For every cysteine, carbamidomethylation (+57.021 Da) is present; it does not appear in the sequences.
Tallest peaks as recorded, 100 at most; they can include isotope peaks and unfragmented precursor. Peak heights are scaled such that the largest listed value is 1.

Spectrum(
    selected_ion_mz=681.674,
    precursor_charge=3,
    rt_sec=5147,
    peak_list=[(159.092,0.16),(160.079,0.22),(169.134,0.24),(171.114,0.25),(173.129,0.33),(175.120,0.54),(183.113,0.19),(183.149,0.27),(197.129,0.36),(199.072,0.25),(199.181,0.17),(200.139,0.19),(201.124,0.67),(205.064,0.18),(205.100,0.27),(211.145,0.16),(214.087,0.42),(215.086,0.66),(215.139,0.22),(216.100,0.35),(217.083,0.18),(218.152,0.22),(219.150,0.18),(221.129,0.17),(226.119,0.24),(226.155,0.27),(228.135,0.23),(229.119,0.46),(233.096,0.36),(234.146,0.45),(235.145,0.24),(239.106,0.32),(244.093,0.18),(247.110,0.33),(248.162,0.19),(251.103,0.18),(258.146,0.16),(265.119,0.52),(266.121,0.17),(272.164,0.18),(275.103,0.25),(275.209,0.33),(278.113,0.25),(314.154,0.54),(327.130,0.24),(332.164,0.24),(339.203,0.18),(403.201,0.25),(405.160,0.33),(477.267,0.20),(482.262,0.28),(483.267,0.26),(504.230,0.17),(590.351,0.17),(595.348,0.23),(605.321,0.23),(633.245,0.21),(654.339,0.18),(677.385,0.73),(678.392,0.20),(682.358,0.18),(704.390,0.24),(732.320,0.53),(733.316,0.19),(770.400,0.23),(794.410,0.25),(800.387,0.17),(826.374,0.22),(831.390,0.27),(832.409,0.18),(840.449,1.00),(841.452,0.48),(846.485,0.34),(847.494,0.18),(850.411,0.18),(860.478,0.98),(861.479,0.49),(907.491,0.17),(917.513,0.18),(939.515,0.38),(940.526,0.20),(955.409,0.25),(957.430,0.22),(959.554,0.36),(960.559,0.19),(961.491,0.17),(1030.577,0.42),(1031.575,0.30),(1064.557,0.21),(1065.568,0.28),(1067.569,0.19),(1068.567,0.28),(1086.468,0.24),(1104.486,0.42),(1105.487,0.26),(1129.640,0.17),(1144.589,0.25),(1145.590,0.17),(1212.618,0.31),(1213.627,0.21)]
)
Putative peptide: VPFCPMVGSEVYSSEVKK
Posterior probability: 99%
PTMs: only the fixed ones | Chemical formula: C91H143N21O28S2 | Monoisotopic mass: 2041.9853 Da | Explained intensity: 27% | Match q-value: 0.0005 | Residues whose order the peaks leave open: V1-P2, P5-M6, G8-S9, S14-V16
Fragment ions: y2 275.209; y5 590.351; y6 677.385; y6++ 339.203; y7 840.449; y8 939.515; y9 1068.567; y11 1212.618; y14++ 770.400; y15++ 850.411; b2 197.129; b4 504.230; b6 732.320; b7 831.390; b10 1104.486; b9-H2O 957.430; b10-H2O 1086.468; a2 169.134; int. PFC 405.160; y6 iso1 678.392; y7 iso1 841.452; y8 iso1 940.526; b10 iso1 1105.487; y11 iso1 1213.627

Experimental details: Proteins were digested with trypsin. MS used: Q Exactive.